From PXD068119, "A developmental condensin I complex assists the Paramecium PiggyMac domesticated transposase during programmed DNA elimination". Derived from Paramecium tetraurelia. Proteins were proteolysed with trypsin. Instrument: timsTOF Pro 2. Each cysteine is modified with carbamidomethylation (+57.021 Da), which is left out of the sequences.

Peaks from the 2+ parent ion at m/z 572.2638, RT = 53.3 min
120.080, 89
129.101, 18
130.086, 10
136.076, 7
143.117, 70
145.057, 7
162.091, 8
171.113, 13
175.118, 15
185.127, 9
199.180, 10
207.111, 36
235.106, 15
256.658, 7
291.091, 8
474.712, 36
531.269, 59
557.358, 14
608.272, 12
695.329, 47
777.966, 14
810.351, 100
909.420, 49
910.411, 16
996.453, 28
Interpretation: FSVDGNWYR (99%)
Modifications: none; Formula: C53H70N14O15; Mass error: -1.3 ppm; Bonds covered: 5 of 8; Measured neutral mass: 1142.513 Da; Residues whose order the peaks leave open: G5-Y8
Identified fragments: 120.080 (F immonium), 136.076 (Y immonium), 175.118 (y1), 207.111 (a2), 235.106 (b2), 695.329 (y5), 810.351 (y6), 909.420 (y7), 996.453 (y8)